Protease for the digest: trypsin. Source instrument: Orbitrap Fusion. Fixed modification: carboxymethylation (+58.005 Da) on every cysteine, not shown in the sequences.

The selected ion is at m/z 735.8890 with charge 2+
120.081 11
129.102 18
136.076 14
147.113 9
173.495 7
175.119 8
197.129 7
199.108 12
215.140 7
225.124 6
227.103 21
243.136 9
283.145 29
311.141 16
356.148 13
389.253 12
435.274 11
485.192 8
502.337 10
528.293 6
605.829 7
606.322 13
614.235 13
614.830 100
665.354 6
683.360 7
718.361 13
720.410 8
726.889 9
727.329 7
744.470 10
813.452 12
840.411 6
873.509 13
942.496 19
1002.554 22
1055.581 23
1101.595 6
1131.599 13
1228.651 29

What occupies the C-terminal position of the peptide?
The residue is lysine (K).

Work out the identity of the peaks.
147.113	y1
389.253	y3
502.337	y4
744.470	y6
873.509	y7
1002.554	y8
1131.599	y9
1228.651	y10
614.830	y10^2+
665.354	y11^2+
243.136	b2
129.102	y1-H2O
605.829	y10-H2O^2+
606.322	y10-NH3^2+
225.124	b2-H2O
215.140	a2
726.889	parent-H2O^2+
199.108	int(TP)
227.103	int(PE)
356.148	int(PEE)
485.192	int(PEEE)
614.235	int(PEEEE)

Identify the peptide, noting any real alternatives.
1) (+27.99)-LTPEEEEILNKK [probable, 85%]

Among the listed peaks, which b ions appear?
b2.